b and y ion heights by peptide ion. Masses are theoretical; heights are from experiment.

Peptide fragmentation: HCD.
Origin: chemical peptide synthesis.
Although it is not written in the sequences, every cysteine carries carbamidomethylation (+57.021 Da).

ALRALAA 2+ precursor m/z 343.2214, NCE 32
161.092 | 35 (y2); 185.128 | 11 (b2); 206.637 | 2 (b4^2+); 341.230 | 51 (b3); 412.267 | 72 (b4); 501.314 | 27 (y5)
525.351 | 100 (b5); 596.388 | 34 (b6); 614.398 | 12 (y6)

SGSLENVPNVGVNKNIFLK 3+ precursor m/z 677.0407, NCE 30
145.061 | 25 (b2); 147.113 | 22 (y1); 232.093 | 54 (b3); 260.197 | 20 (y2); 345.177 | 10 (b4); 407.265 | 24 (y3)
474.219 | 20 (b5); 520.349 | 6 (y4); 623.369 | 13 (y11^2+); 634.392 | 12 (y5); 671.896 | 15 (y12^2+); 778.451 | 100 (y14^2+)
842.973 | 17 (y15^2+); 876.530 | 11 (y7); 899.515 | 30 (y16^2+); 1245.731 | 12 (y11)

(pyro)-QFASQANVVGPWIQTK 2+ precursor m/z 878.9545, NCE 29
147.113 | 13 (y1); 248.160 | 14 (y2); 330.145 | 33 (b3); 376.219 | 25 (y3); 417.177 | 18 (b4); 489.303 | 13 (y4)
545.235 | 21 (b5); 616.273 | 49 (b6); 670.870 | 6 (y12^2+); 730.315 | 10 (b7); 772.435 | 24 (y6); 829.457 | 100 (y7)
928.525 | 69 (y8); 1027.594 | 16 (y9); 1141.636 | 34 (y10); 1212.674 | 30 (y11)

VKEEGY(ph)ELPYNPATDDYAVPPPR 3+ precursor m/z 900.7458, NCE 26
175.119 | 2 (y1); 233.642 | 5 (y4^2+); 272.172 | 2 (y2); 369.224 | 4 (y3); 466.277 | 100 (y4); 563.247 | 3 (b9^2+)
565.346 | 11 (y5); 636.383 | 13 (y6); 649.822 | 16 (y12^2+); 701.800 | 5 (b11^2+); 750.326 | 2 (b12^2+); 799.446 | 5 (y7)
836.902 | 6 (y15^2+); 914.473 | 5 (y8); 915.350 | 5 (b7); 951.396 | 3 (b16^2+); 1028.434 | 36 (b8); 1032.927 | 4 (b17^2+)
1068.446 | 5 (b18^2+); 1117.980 | 5 (b19^2+); 1130.548 | 14 (y10); 1201.585 | 3 (y11); 1288.550 | 8 (b10); 1298.638 | 15 (y12)
1402.593 | 16 (b11)

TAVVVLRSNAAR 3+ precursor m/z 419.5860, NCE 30
173.092 | 26 (b2); 175.119 | 30 (y1); 246.156 | 6 (y2); 272.160 | 5 (b3); 317.193 | 11 (y3); 394.230 | 8 (y7^2+)
443.764 | 42 (y8^2+); 470.297 | 1 (b5); 493.299 | 75 (y9^2+); 506.301 | 2 (b10^2+); 518.268 | 14 (y5); 542.833 | 100 (y10^2+)
578.352 | 23 (y11^2+)

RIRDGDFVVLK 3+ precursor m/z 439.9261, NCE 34
147.113 | 29 (y1); 260.197 | 12 (y2); 271.164 | 13 (b4^2+); 357.188 | 62 (b6^2+); 359.265 | 2 (y3); 430.722 | 55 (b7^2+)
480.257 | 100 (b8^2+); 529.791 | 60 (b9^2+); 541.320 | 1 (b4); 586.333 | 7 (b10^2+); 605.402 | 1 (y5); 860.437 | 3 (b7)
959.506 | 7 (b8); 1058.574 | 3 (b9)

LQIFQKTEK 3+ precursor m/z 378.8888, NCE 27
147.113 | 33 (y1); 242.150 | 60 (b2); 276.155 | 4 (y2); 317.182 | 4 (y5^2+); 355.234 | 9 (b3); 377.203 | 40 (y3)
390.716 | 73 (y6^2+); 447.258 | 71 (y7^2+); 505.298 | 49 (y4); 511.287 | 24 (y8^2+); 633.357 | 58 (y5); 780.425 | 100 (y6)
893.509 | 4 (y7)

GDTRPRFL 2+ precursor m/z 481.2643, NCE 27
342.183 | 2 (b6^2+); 395.240 | 100 (y6^2+); 430.204 | 1 (b4); 532.324 | 5 (y4)

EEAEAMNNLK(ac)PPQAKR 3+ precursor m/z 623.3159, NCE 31
175.119 | 3 (y1); 259.092 | 7 (b2); 300.185 | 6 (y5^2+); 348.711 | 24 (y6^2+); 374.251 | 2 (y3); 433.764 | 7 (y7^2+)
547.327 | 5 (y9^2+); 599.362 | 7 (y5); 604.349 | 5 (y10^2+); 669.869 | 12 (y11^2+); 696.415 | 100 (y6); 705.388 | 19 (y12^2+)
769.909 | 8 (y13^2+); 805.428 | 10 (y14^2+); 866.521 | 22 (y7); 979.605 | 2 (y8); 1093.648 | 2 (y9)

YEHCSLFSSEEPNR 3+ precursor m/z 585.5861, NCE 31
175.119 | 11 (y1); 193.611 | 9 (y3^2+); 289.162 | 5 (y2); 293.113 | 1 (b2); 339.121 | 1 (b5^2+); 366.170 | 2 (y6^2+)
386.215 | 100 (y3); 395.663 | 2 (b6^2+); 409.686 | 2 (y7^2+); 430.172 | 7 (b3); 512.713 | 5 (b8^2+); 515.257 | 56 (y4)
590.203 | 8 (b4); 644.300 | 45 (y5); 677.235 | 19 (b5); 731.332 | 54 (y6); 790.319 | 46 (b6); 818.364 | 75 (y7)
937.387 | 20 (b7); 965.432 | 15 (y8); 1024.419 | 5 (b8); 1111.451 | 1 (b9); 1240.494 | 1 (b10)